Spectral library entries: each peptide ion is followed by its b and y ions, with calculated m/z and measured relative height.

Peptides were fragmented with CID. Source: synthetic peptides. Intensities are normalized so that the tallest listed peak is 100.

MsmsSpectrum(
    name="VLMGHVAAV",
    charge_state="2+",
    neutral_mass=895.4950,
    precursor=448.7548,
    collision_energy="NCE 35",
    peak_mz=[118.086, 189.123, 213.160, 248.648, 260.160, 277.158, 319.178, 342.679, 344.200, 354.697, 359.229, 390.215, 399.221, 496.288, 538.281, 553.309, 637.349, 684.350, 708.386, 779.423, 797.434],
    intensity=[1, 11, 36, 1, 1, 1, 1, 5, 3, 2, 2, 13, 5, 3, 3, 18, 4, 100, 24, 55, 7],
    ion=["y1+", "y2+", "b2+", "y5++", "y3+", "y6++", "b6++", "y7++", "b3+", "b7++", "y4+", "b8++", "y8++", "y5+", "b5+", "y6+", "b6+", "y7+", "b7+", "b8+", "y8+"]
)

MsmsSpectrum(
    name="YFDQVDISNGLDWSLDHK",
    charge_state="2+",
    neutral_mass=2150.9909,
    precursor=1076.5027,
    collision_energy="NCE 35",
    peak_mz=[311.139, 399.199, 426.166, 512.283, 535.767, 554.225, 599.315, 636.304, 653.293, 692.846, 750.360, 768.320, 785.394, 799.894, 863.923, 881.404, 900.421, 921.437, 968.436, 994.971, 1003.450, 1013.505, 1070.526, 1082.479, 1139.500, 1184.569, 1252.584, 1271.601, 1367.611, 1384.686, 1499.713, 1553.691, 1598.781, 1640.723, 1726.839, 1753.807, 1841.866, 1868.834],
    intensity=[2, 6, 7, 7, 2, 10, 18, 9, 18, 2, 11, 26, 63, 5, 27, 28, 29, 29, 9, 13, 10, 12, 2, 1, 4, 32, 6, 100, 36, 53, 59, 5, 11, 2, 1, 2, 2, 9],
    ion=["b2+", "y3+", "b3+", "y4+", "y9++", "b4+", "y5+", "y11++", "b5+", "y12++", "y13++", "b6+", "y6+", "y14++", "y15++", "b7+", "y7+", "y16++", "b8+", "y17++", "b17++", "y8+", "y9+", "b9+", "b10+", "y10+", "b11+", "y11+", "b12+", "y12+", "y13+", "b13+", "y14+", "b14+", "y15+", "b15+", "y16+", "b16+"]
)

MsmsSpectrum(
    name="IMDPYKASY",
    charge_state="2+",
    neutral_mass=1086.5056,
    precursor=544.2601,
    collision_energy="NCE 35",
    peak_mz=[182.081, 234.626, 245.132, 269.113, 316.158, 340.150, 360.159, 364.684, 374.689, 410.207, 422.198, 453.723, 457.212, 468.245, 620.275, 631.309, 728.361, 748.370, 819.407, 843.388, 906.439, 974.429],
    intensity=[20, 1, 6, 3, 2, 2, 10, 3, 2, 13, 15, 100, 4, 4, 3, 1, 16, 2, 8, 26, 28, 2],
    ion=["y1+", "y4++", "b2+", "y2+", "y5++", "y3+", "b3+", "y6++", "b6++", "b7++", "y7++", "b8++", "b4+", "y4+", "b5+", "y5+", "y6+", "b6+", "b7+", "y7+", "b8+", "y8+"]
)

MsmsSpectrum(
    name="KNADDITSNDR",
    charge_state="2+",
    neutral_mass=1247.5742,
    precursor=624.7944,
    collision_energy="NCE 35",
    peak_mz=[175.119, 243.145, 272.622, 290.146, 314.182, 329.164, 353.180, 404.189, 423.204, 429.209, 468.207, 480.225, 491.221, 537.739, 544.236, 592.269, 657.320, 705.353, 758.368, 820.380, 845.400, 935.406, 959.443, 1006.444, 1074.470, 1120.487],
    intensity=[1, 6, 1, 6, 4, 3, 1, 3, 2, 25, 8, 2, 30, 3, 26, 95, 8, 64, 12, 68, 3, 26, 5, 66, 27, 100],
    ion=["y1+", "b2+", "b5++", "y2+", "b3+", "b6++", "y6++", "y3+", "b8++", "b4+", "y8++", "b9++", "y4+", "b10++", "b5+", "y5+", "b6+", "y6+", "b7+", "y7+", "b8+", "y8+", "b9+", "y9+", "b10+", "y10+"]
)